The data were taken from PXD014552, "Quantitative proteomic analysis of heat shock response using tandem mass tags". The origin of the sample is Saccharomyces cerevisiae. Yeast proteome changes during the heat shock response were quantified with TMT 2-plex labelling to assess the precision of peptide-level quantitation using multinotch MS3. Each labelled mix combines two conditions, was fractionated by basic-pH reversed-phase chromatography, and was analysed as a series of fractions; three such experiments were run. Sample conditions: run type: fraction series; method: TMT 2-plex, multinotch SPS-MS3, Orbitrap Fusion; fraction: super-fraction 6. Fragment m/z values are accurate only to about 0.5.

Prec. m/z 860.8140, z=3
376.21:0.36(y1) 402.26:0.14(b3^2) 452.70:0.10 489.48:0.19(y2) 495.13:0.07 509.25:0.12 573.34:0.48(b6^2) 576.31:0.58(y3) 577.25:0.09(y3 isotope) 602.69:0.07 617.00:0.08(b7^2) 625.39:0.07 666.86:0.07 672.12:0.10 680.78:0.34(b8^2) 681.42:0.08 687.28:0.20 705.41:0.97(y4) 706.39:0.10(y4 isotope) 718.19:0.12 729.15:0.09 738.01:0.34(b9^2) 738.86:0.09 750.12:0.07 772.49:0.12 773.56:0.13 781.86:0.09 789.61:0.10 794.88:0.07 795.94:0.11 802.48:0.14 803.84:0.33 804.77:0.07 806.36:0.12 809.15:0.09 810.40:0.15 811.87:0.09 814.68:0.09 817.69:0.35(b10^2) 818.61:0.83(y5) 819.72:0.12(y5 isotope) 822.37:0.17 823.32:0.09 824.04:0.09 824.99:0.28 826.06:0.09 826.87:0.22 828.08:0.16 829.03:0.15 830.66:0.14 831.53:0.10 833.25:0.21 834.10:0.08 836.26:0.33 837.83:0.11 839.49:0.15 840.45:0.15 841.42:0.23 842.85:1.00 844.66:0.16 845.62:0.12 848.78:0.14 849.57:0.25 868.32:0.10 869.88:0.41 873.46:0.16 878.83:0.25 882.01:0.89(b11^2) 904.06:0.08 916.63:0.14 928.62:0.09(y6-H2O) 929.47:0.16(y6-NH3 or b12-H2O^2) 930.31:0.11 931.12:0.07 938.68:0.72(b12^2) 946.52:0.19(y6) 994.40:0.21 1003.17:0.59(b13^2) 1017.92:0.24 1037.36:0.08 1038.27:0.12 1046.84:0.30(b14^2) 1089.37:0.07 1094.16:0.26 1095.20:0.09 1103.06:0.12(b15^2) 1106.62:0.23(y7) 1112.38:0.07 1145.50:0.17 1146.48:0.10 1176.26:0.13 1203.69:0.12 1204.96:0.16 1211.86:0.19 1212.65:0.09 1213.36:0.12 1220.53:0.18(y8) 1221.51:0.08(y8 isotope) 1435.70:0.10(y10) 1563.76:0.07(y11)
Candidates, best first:
* [+229.1629]-SK[+229.1629]ETIQSQNC[+57.0215]QIESLK[+229.1629] | 0.99
Theoretical neutral mass: 2579.4197 Da | Precursor mass error: +0.2 ppm | Matched intensity: 44% | Bonds covered: 12 of 15 | Taxon: Saccharomyces cerevisiae | Observed mass: 2579.420 Da | Stretches of unproven order: S1-E3, T4-I5